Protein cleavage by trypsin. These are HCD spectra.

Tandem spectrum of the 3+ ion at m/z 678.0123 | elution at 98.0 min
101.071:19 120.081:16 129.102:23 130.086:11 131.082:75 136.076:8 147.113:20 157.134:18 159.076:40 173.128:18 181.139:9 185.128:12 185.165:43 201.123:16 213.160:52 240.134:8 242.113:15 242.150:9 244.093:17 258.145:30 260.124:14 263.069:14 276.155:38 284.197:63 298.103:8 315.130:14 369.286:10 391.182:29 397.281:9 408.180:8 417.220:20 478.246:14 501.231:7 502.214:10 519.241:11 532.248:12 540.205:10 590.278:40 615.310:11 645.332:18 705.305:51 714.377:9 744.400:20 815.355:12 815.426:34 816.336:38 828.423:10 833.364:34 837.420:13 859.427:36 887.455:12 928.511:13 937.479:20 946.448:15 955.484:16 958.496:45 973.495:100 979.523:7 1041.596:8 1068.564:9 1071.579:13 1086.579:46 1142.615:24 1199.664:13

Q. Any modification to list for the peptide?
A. Nope.

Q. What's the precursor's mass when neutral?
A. Using (m/z − 1.00728) × 3, the mass is 2031.015 Da.

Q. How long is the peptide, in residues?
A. Peptide length = 18 residues.

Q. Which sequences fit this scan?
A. SATVTRLEDLLQDAQDEK
Confidence: confident, 99%

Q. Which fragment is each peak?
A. Imm-Q = 101.071, y1-H2O = 129.102, y1-NH3 = 130.086, a2 = 131.082, y1 = 147.113, b2 = 159.076, int TV-CO = 173.128, int TV = 201.123, b3-H2O = 242.113, int LQ = 242.150, int QD = 244.093, y2-H2O = 258.145, b3 = 260.124, y2 = 276.155, int QDA = 315.130, y3 = 391.182, y7-H2O++ = 408.180, b9-H2O++ = 478.246, y4-H2O = 501.231, y4-NH3 = 502.214, y4 = 519.241, y5 = 590.278, y6 = 705.305, y7-H2O = 815.355, y7-NH3 = 816.336, y14-H2O++ = 828.423, y7 = 833.364, y14++ = 837.420, y16++ = 937.479, y8 = 946.448, b9-H2O = 955.484, b9 = 973.495, b10-H2O = 1068.564, b10 = 1086.579, b11 = 1199.664

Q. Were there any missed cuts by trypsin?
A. 1 in total, after R6.

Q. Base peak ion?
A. Assignment for m/z 973.495: b9, i.e. the first 9 residues (SATVTRLED), charge 1+.

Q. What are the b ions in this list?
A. b2, b3, b9, b10 and b11.

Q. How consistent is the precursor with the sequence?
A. The m/z should be 678.0113 in theory, so the error is +1.5 ppm.